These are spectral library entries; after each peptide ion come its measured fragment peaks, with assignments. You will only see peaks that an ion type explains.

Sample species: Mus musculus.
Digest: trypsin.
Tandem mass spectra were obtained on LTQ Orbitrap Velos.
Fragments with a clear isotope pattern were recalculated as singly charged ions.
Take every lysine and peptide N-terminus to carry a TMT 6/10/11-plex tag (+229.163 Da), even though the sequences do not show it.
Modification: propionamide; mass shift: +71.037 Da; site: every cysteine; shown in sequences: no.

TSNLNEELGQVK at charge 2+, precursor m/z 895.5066
228.134 4 int. NL
230.171 100 tag ion
303.224 17 a1
331.219 23 b1
376.277 63 y1
390.256 6 a2
418.249 12 b2
475.344 27 y2
504.301 13 a3
532.294 47 b3
603.408 10 y3
617.384 18 a4
645.378 21 b4
660.424 39 y4
759.417 30 b5
773.513 29 y5
888.464 32 b6
902.554 16 y6
989.514 9 a7
1000.492 4 b7-NH3
1017.504 57 b7
1031.601 12 y7
1130.591 20 b8
1145.628 20 y8
1187.607 12 b9
1258.741 5 y9
1315.677 25 b10
1372.748 4 y10
1414.711 7 b11
1459.786 4 y11
1790.010 79 precursor
Confidence in the match: 99%